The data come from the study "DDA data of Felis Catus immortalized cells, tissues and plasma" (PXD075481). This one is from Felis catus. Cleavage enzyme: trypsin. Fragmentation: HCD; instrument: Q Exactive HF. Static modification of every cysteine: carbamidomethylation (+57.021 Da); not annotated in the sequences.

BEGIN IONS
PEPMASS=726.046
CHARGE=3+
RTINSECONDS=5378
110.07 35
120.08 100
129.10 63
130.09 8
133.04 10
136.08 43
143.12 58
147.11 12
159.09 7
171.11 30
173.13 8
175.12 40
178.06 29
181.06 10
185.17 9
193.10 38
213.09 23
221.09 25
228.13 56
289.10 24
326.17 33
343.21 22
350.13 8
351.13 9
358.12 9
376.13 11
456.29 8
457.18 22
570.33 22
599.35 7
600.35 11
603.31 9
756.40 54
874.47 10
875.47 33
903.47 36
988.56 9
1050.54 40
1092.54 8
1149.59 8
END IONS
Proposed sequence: CQSVVKPDIVFFGENLPAR
Chance of being right: 99%
Mods: only the fixed ones
Formula: C98H154N26O28S
Explained intensity: 49%
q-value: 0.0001
Protein match: NAD-dependent protein deacetylase sirtuin-2 (SIRT2, A0ABI8A887)
Protein's organism: Felis catus
Measured neutral mass: 2175.116 Da
Matched peaks:
175.12	y1+
343.21	y3+
456.29	y4+
570.33	y5+
756.40	y7+
903.47	y8+
1050.54	y9+
1149.59	y10+
289.10	b2+
376.13	b3+
358.12	b3-H2O+
457.18	b4-H2O+
133.04	a1+
213.09	internal PD
228.13	internal NL
120.08	imm F